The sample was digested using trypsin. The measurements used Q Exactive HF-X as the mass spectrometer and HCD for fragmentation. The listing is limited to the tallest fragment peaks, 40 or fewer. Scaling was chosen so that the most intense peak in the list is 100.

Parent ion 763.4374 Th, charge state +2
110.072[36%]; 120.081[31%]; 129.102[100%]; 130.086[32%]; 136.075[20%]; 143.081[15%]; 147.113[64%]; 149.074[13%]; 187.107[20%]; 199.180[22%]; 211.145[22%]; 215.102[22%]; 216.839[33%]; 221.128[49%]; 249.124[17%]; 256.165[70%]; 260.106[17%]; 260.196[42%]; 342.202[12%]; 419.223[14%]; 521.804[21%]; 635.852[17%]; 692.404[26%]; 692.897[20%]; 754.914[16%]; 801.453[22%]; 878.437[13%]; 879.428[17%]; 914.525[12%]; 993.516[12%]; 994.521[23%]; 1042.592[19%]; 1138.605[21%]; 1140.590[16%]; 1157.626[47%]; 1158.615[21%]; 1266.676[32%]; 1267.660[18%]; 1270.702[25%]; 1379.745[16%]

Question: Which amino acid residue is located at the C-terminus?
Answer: Residue: lysine (K).

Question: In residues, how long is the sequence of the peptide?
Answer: It contains 14 residues.

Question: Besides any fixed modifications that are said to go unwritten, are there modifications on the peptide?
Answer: No modification to report.

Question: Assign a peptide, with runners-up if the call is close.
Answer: AALLDQIREGAQLK
Confidence in the match: 99%

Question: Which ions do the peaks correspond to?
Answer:
147.11,y1
260.20,y2
801.45,y7
914.53,y8
1042.59,y9
521.80,y9 2+
1157.63,y10
1270.70,y11
635.85,y11 2+
692.40,y12 2+
143.08,b2
256.17,b3
1138.61,b11
1266.68,b12
1379.75,b13
129.10,y1-H2O
130.09,y1-NH3
1140.59,y10-NH3
754.91,p-NH3 2+
342.20,int LLD